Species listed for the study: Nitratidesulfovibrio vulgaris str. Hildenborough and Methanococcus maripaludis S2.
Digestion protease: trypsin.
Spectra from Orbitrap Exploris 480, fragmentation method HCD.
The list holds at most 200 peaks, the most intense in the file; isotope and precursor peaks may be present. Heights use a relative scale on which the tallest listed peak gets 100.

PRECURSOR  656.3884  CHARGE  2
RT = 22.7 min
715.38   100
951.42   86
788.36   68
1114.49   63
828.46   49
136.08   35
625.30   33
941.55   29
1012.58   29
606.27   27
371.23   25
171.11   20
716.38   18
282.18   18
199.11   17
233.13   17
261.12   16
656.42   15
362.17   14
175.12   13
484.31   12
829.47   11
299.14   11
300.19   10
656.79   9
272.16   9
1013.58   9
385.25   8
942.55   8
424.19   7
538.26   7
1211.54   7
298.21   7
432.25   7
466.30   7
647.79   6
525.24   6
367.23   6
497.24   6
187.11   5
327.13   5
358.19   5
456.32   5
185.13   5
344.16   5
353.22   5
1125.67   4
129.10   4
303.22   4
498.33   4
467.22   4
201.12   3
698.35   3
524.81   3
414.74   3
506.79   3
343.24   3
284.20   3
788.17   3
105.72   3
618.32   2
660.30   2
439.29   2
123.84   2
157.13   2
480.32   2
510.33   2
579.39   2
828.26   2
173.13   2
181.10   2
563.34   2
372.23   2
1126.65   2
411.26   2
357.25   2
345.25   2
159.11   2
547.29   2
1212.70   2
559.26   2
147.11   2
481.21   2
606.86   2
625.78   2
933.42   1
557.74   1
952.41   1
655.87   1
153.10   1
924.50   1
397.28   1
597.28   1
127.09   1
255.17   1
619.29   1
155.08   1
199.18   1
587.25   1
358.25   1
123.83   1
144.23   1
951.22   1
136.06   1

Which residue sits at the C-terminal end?
Arginine, symbol R.

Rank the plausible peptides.
VSIAILPADEKR [99%]

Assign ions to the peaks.
159.11 -> a2 | 175.12 -> y1 | 187.11 -> b2 | 272.16 -> int. SIA | 282.18 -> b3-H2O | 298.21 -> int. IAI | 300.19 -> b3 | 303.22 -> y2 | 343.24 -> a4 | 353.22 -> b4-H2O | 358.19 -> y6 2+ | 371.23 -> b4 | 372.23 -> b4 M+1 | 385.25 -> int. SIAI | 414.74 -> y7 2+ | 432.25 -> y3 | 456.32 -> a5 | 466.30 -> b5-H2O | 484.31 -> b5 | 506.79 -> y9 2+ | 547.29 -> y4 | 563.34 -> y10 2+ | 579.39 -> b6-H2O | 606.86 -> y11 2+ | 618.32 -> y5 | 698.35 -> y6-NH3 | 715.38 -> y6 | 716.38 -> y6 M+1 | 828.46 -> y7 | 829.47 -> y7 M+1 | 941.55 -> y8 | 942.55 -> y8 M+1 | 1012.58 -> y9 | 1013.58 -> y9 M+1 | 1125.67 -> y10 | 1212.70 -> y11
Probably mixed in: TPYYYSAYER, 2+, precursor 656.80. Ions: 199.11 -> b2 | 362.17 -> b3 | 525.24 -> b4 | 538.26 -> y4 | 625.30 -> y5 | 788.36 -> y6 | 951.42 -> y7 | 1114.49 -> y8 | 1211.54 -> y9